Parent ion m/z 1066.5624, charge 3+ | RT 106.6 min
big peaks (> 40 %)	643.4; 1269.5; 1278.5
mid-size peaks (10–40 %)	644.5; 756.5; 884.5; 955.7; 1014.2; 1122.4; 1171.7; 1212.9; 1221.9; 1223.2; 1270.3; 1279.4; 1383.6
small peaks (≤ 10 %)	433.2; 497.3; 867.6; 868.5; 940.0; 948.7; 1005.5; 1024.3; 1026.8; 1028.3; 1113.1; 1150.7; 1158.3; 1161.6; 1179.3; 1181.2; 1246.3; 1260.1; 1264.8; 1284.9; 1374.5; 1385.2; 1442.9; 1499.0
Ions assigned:
- 433.2: y5+
- 643.4: y7+
- 644.5: y7+ 13C
- 756.5: y8+
- 867.6: b8-NH3+ or y9-NH3+
- 884.5: y9+ or b8+
- 948.7: b19-H2O++
- 955.7: y10+
- 1005.5: b20-H2O++ or b20-NH3++
- 1014.2: b20++
- 1113.1: b22-H2O++
- 1122.4: b22++
- 1171.7: y12+
- 1212.9: b24-H2O++
- 1221.9: b24++
- 1269.5: b25-H2O++
- 1278.5: b25++
- 1284.9: y13+
- 1374.5: b27-H2O++
- 1383.6: b27++
- 1442.9: y15+
- 1499.0: b14+
Peptide: RPLLVFGTN[+0.9840]DEAALGSISALESAQIPLGGGDK
Confidence: favoured, 65%
Other candidates: anything else (outside chance, 35%)

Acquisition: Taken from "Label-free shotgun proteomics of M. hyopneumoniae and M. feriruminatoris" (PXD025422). The study covers Mesomycoplasma hyopneumoniae 232 and Mycoplasma feriruminatoris. Sample conditions: strain: 232; material: cells; medium: Hayflick medium without glucose with 0.5% sodium pyruvate; time: 48 h growth. Proteolytic enzyme: trypsin. These are CID spectra acquired on LTQ Orbitrap Velos. The fragment scans are low resolution (about ±0.5 m/z).